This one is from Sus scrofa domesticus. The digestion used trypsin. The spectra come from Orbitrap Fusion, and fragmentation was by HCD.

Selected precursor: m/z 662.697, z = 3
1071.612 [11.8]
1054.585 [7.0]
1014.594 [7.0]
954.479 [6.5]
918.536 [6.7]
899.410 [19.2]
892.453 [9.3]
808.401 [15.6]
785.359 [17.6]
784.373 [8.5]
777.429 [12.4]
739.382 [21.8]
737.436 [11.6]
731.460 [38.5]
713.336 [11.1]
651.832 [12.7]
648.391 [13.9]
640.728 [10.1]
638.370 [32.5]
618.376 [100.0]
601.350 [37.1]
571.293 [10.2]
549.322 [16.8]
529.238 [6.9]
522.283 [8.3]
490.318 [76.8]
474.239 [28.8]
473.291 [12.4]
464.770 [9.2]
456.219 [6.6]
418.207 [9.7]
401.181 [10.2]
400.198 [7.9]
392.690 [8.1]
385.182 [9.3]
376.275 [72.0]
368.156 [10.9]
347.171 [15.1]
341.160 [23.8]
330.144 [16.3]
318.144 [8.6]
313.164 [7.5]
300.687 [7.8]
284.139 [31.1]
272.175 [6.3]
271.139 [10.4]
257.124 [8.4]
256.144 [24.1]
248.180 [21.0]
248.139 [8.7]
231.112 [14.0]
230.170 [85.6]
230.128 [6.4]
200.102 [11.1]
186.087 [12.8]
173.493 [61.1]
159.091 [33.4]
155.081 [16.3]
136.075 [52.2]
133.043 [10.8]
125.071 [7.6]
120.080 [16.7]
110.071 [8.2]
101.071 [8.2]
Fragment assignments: a1+ at 101.071, imm. F at 120.080, internal-GP at 155.081, imm. W at 159.091, internal-AN at 186.087, internal-AQ at 200.102, whole tag at 230.170, a2+ at 248.139, internal-PW-CO at 256.144, internal-ANA at 257.124, internal-AAQ at 271.139, internal-PW at 284.139, b3-NH3+ at 330.144, internal-GPW at 341.160, b3+ at 347.171, y1+ at 376.275, internal-AQAN at 385.182, b4-H2O+ at 400.198, b4-NH3+ at 401.181, b4+ at 418.207, y2-NH3+ at 473.291, y2+ at 490.318, b5-NH3+ at 529.238, y3-NH3+ at 601.350, y3+ at 618.376, b7-H2O+ at 713.336, y4+ at 731.460, b8-H2O+ at 784.373, b8-NH3+ at 785.359, b10-H2O+ at 954.479, y6+ at 1014.594, y7-NH3+ at 1054.585, y7+ at 1071.612
What it could be:
1) QFAAQANAIGPWIQNK[TMT6plex] (secure, 99%)
Mods: a TMT 6/10/11-plex tag on K16
Formula: C88[13C]4H141N24[15N]O24
Theoretical neutral mass: 1985.0686 Da
Explained intensity: 62%
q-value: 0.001
Taxon: Sus scrofa
Order not fixed by the main ion series: Q1-A3, Q5-I9, P11-W12